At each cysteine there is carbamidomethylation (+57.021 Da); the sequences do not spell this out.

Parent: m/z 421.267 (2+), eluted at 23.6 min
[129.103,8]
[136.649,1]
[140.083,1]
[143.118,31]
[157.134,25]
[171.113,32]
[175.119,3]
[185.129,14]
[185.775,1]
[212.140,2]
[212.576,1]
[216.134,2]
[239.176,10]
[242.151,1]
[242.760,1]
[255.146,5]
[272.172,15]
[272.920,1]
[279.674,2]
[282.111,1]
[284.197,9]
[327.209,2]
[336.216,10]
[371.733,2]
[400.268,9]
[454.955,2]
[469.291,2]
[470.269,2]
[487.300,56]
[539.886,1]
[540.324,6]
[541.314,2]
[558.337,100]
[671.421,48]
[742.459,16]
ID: VAIASKPR (very high, 99%)
Theoretical neutral mass: 840.5181 Da
Protein match: Succinyl-CoA:3-ketoacid coenzyme A transferase 1, mitochondrial (OXCT1, P55809)
Residues: 180-187
Taxon: Homo sapiens
Neutral mass: 840.519 Da
Residues the ladder does not order: none
Peak annotations:
y5+: 558.337
y4+: 487.300
y6+: 671.421
b2+: 171.113
a2+: 143.118
int(AI-CO): 157.134
y7+: 742.459
y2+: 272.172
int(AI): 185.129
y6++: 336.216
y3+: 400.268
b3+: 284.197
y5-H2O+: 540.324
y2-NH3+: 255.146
y1+: 175.119
y5++: 279.674
y7++: 371.733
y5-NH3+: 541.314
y6-H2O++: 327.209
y4-H2O+: 469.291
int(SK): 216.134
y4-NH3+: 470.269

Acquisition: Organism of origin: Homo sapiens. Fragmented using HCD.